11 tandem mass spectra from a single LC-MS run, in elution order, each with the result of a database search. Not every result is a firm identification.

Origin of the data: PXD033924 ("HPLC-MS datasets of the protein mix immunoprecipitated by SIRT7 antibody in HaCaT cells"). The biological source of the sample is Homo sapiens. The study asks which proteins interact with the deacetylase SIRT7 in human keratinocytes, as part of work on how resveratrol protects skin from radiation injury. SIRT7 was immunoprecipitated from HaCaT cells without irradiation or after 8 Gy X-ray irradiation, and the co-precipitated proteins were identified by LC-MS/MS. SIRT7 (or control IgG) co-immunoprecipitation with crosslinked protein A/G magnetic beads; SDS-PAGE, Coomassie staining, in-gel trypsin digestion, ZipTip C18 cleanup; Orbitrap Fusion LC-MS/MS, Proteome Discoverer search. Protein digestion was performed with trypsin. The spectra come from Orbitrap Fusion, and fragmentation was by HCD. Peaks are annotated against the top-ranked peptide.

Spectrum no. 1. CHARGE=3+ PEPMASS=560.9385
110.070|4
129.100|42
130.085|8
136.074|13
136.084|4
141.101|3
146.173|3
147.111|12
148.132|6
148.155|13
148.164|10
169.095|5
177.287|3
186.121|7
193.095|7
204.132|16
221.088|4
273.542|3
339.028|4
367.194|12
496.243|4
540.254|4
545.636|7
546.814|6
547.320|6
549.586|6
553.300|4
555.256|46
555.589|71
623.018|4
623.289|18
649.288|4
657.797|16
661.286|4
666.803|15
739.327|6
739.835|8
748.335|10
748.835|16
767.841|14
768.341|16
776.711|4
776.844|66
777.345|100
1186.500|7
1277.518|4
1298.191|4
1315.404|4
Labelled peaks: 147.111 is y1 +K, 204.132 is y2 +G, 367.194 is y3 +Y, 623.289 is y10++, 666.803 is y11++ +S, 748.335 is y12++ +Y, 776.844 is y13++ +G, 186.121 is b2 +KG, 657.797 is b11++, 739.327 is b12++ +Y, 767.841 is b13++ +G, 129.100 is y1-H2O, 130.085 is y1-NH3, 768.341 is y13-NH3++, 169.095 is b2-NH3, 649.288 is b11-NH3++, 555.256 is prec-NH3+++, 193.095 is internal GY-CO, 221.088 is internal GY, 110.070 is imm H, 136.074 is imm Y, 555.589 is prec-NH3+++ isotope, 739.835 is b12++ isotope, 748.835 is y12++ isotope, 777.345 is y13++ isotope
Match: KGYSPTHREEEYGK
Posterior probability: 99%
Alternatives: none
Modifications: none
Share of listed intensity explained: 82%
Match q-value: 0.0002
Observed mass: 1679.794 Da

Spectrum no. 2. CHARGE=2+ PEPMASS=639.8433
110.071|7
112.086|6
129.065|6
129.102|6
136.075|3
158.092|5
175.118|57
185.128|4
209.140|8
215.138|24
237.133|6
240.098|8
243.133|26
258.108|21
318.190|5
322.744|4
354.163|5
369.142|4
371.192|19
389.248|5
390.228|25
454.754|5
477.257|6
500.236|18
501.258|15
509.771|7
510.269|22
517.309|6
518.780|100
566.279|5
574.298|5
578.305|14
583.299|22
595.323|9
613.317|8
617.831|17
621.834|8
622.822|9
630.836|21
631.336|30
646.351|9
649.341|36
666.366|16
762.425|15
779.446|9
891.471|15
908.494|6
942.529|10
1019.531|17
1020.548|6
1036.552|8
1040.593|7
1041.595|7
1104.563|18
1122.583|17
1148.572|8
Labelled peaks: 175.118 is y1 +R, 595.323 is y4 +TYR, 666.366 is y5 +A, 779.446 is y6 +I, 390.228 is y6++, 908.494 is y7 +E, 454.754 is y7++, 1036.552 is y8 +Q, 518.780 is y8++, 583.299 is y9++ +E, 243.133 is b2 +LE, 371.192 is b3 +Q, 500.236 is b4 +E, 613.317 is b5 +I, 1104.563 is b9, 158.092 is y1-NH3, 477.257 is y3-NH3, 578.305 is y4-NH3, 649.341 is y5-NH3, 762.425 is y6-NH3, 891.471 is y7-NH3, 1019.531 is y8-NH3, 509.771 is y8-H2O++, 510.269 is y8-NH3++, 1148.572 is y9-NH3, 574.298 is y9-H2O++, 354.163 is b3-NH3, 215.138 is a2, 630.836 is prec-H2O++, 631.336 is prec-NH3++, 185.128 is internal IA, 240.098 is internal EQ-H2O, 258.108 is internal EQ, 112.086 is imm R-NH3, 136.075 is imm Y
Match: LEQEIATYRR
Posterior probability: 99%
Alternatives: none
Modifications: none
Share of listed intensity explained: 79%
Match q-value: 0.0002
Observed mass: 1277.672 Da

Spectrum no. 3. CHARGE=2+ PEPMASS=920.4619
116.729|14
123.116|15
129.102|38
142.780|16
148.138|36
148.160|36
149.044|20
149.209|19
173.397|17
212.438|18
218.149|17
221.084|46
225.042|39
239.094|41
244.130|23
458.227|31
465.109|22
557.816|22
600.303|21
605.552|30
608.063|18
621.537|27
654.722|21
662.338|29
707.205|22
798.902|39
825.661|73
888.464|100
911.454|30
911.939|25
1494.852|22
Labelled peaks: 218.149 is y2 +AK, 798.902 is y14++, 244.130 is b2 +KD, 458.227 is b4 +VD, 600.303 is b6 +AA, 129.102 is y1-H2O, 888.464 is prec-CH4SO++, 911.454 is prec-H2O++, 911.939 is prec-NH3++
Match: KDVDAAYM(ox)NKVELEAK
Posterior probability: 90%
Alternatives: none
Modifications: oxidation on M8
Share of listed intensity explained: 35%
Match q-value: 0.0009
Observed mass: 1838.909 Da

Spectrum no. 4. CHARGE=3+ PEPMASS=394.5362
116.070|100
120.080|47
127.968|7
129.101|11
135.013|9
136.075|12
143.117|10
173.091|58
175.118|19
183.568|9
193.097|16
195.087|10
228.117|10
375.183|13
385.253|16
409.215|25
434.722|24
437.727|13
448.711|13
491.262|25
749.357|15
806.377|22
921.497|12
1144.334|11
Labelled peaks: 116.070 is y1 +P, 173.091 is y2 +G, 749.357 is b6, 375.183 is b6++, 448.711 is b7++ +F, 193.097 is a2, 120.080 is imm F, 136.075 is imm Y
Match: GYRKEDFLGP
Posterior probability: 90%
Alternatives: none
Modifications: none
Share of listed intensity explained: 54%
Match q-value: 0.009
Observed mass: 1180.587 Da

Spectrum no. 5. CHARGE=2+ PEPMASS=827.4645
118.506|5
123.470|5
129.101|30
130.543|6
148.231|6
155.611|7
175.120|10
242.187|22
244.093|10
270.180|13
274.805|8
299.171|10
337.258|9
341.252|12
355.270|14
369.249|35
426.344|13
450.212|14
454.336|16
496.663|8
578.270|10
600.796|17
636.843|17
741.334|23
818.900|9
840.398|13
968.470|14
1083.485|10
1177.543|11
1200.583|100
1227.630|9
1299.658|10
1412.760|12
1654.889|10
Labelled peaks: 175.120 is y1 +R, 1200.583 is y10, 600.796 is y10++, 1299.658 is y11 +V, 1412.760 is y12 +L, 242.187 is b2 +LK, 355.270 is b3 +L, 454.336 is b4 +V, 337.258 is b3-H2O, 426.344 is a4, 341.252 is internal KLV
Match: LKLVPLNQESVEER
Posterior probability: 90%
Alternatives: none
Modifications: none
Share of listed intensity explained: 45%
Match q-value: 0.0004
Observed mass: 1652.914 Da

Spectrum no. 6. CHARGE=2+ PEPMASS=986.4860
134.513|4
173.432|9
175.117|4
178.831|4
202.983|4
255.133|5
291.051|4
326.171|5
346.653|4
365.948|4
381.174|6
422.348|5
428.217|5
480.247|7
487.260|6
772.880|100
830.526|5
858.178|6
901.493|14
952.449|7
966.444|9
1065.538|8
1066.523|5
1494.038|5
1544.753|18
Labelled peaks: 175.117 is y1 +R, 487.260 is y4 +PQS, 966.444 is y8, 1544.753 is y14, 772.880 is y14++, 428.217 is b5, 381.174 is internal PPGE, 480.247 is internal PPGEV
Match: DLAGAPPGEVVGC[+71.0371]FTPQSR
Posterior probability: 60%
Alternatives: none
Observed mass: 1970.957 Da

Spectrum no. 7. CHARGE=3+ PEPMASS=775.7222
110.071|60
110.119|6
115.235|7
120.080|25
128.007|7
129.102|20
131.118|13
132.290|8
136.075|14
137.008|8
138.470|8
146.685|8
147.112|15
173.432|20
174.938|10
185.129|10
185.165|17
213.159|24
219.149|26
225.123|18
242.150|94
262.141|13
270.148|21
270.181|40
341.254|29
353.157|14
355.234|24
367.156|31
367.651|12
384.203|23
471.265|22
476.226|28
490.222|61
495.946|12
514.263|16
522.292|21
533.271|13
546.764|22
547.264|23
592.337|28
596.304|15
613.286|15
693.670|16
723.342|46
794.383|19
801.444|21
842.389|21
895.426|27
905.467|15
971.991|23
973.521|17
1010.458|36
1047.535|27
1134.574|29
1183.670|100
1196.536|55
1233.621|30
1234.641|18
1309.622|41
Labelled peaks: 147.112 is y1 +K, 262.141 is y2 +D, 522.292 is y4 +FL, 1047.535 is y9, 1134.574 is y10 +S, 1233.621 is y11 +V, 384.203 is b3 +FVH, 842.389 is b7, 490.222 is b8++ +H, 546.764 is b9++ +L, 596.304 is b10++ +V, 129.102 is y1-H2O, 219.149 is a2, 110.071 is imm H, 120.080 is imm F, 547.264 is b9++ isotope
Match: FVHSENQHLVSPEALDFLDK
Posterior probability: 90%
Alternatives: none
Modifications: none
Share of listed intensity explained: 30%
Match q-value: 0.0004
Observed mass: 2324.145 Da

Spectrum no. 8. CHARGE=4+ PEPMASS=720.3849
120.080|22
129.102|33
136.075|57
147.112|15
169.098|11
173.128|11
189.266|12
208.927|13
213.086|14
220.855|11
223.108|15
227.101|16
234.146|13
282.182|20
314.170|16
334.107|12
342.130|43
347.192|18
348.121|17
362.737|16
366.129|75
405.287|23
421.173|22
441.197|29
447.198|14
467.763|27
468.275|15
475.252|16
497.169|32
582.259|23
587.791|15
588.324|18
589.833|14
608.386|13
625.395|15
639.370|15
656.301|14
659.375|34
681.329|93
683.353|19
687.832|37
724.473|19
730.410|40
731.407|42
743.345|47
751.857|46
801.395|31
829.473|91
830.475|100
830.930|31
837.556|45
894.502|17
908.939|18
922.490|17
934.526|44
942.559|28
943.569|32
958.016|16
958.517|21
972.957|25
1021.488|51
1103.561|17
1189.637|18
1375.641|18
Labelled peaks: 147.112 is y1 +K, 234.146 is y2 +S, 587.791 is y11++, 687.832 is y13++ +AE, 751.857 is y14++ +Q, 801.395 is y15++ +V, 972.957 is y18++ +EDV, 1021.488 is y19++ +P, 681.329 is y19+++, 129.102 is b2++ +KK, 724.473 is b7, 362.737 is b7++, 837.556 is b8 +I, 589.833 is b11++ +PED, 639.370 is b12++ +V, 743.345 is y14-NH3++, 282.182 is internal PAL, 314.170 is internal DVV, 342.130 is internal PED, 441.197 is internal PEDV
Match: KKPALVSIPEDVVQAEAGGMHTVC[+71.0371]LSK
Posterior probability: 90%
Alternatives: none
Observed mass: 2877.510 Da
Probable second peptide in the scan: YSDMIVAAIQAEK, charge 2, m/z 719.87; its peaks: 347.192 is y3, 366.129 is b3, 475.252 is y4, 497.169 is b4, 659.375 is y6, 730.410 is y7, 829.473 is y8, 942.559 is y9

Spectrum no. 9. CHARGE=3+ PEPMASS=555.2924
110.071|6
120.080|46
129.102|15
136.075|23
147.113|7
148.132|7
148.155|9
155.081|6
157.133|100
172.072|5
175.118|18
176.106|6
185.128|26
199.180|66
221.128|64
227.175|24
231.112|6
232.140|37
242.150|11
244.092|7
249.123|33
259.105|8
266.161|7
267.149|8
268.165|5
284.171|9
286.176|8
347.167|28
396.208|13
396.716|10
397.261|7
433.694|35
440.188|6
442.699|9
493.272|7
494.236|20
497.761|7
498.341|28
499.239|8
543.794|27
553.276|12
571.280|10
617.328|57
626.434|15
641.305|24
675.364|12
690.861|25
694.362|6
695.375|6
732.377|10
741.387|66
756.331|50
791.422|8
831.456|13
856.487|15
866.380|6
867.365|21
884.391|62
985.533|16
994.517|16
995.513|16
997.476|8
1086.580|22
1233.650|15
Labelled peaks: 147.113 is y1 +K, 284.171 is y2 +H, 675.364 is y5 +FML, 831.456 is y7 +GV, 994.517 is y8 +Y, 497.761 is y8++, 571.280 is b6, 129.102 is y1-H2O, 266.161 is y2-H2O, 440.188 is b5-H2O, 553.276 is b6-H2O, 110.071 is imm H, 120.080 is imm F, 136.075 is imm Y, 995.513 is y8 isotope
Match: QASGNIVYGVFMLHK
Posterior probability: 90%
Alternatives: none
Modifications: none
Share of listed intensity explained: 16%
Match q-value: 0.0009
Observed mass: 1662.855 Da
Probable second peptide in the scan: AITFFTEDDKPLLR, charge 3, m/z 555.97; its peaks: 175.118 is y1, 185.128 is b2, 286.176 is b3, 498.341 is y4, 626.434 is y5, 856.487 is y7, 985.533 is y8, 1086.580 is y9, 1233.650 is y10

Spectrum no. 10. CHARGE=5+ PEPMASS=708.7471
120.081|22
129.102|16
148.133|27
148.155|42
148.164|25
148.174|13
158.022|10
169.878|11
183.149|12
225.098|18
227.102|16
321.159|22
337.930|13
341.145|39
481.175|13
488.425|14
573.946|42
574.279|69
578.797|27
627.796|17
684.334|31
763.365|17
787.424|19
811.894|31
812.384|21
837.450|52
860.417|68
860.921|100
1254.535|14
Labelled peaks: 321.159 is y2 +C[+71.0371]K, 763.365 is y13++, 811.894 is y14++ +P, 860.417 is y15++ +P, 573.946 is y15+++, 225.098 is b2 +SH, 627.796 is b11++, 684.334 is b12++ +I, 129.102 is y1-H2O, 341.145 is internal PEN, 120.081 is imm F, 574.279 is y15+++ isotope, 860.921 is y15++ isotope
Match: SHC[+71.0371]IAEVEKDAIPENLPPLTADFAEDKDVC[+71.0371]K
Posterior probability: 60%
Alternatives: none
Observed mass: 3538.699 Da

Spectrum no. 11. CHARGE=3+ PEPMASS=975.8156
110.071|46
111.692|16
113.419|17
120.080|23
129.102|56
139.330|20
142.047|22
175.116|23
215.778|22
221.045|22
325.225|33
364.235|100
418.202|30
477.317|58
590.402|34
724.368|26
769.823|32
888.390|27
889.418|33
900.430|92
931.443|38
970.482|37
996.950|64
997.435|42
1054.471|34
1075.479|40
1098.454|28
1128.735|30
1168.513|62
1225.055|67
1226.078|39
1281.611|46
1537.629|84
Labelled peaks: 175.116 is y1 +R, 418.202 is y3 +EN, 889.418 is y8, 1075.479 is y10 +GE, 1537.629 is y14, 931.443 is y17++ +PVK, 996.950 is y18++ +M, 1054.471 is y19++ +D, 1168.513 is y21++ +LD, 1225.055 is y22++ +L, 1281.611 is y23++ +L, 900.430 is y24+++ +H, 364.235 is b3 +LLH, 477.317 is b4 +L, 590.402 is b5 +L, 325.225 is internal PVK, 110.071 is imm H
Match: LLHLLLDDMPVKPYSDGEGGIEDENR
Posterior probability: 90%
Alternatives: none
Modifications: none
Share of listed intensity explained: 66%
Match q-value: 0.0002
Observed mass: 2924.425 Da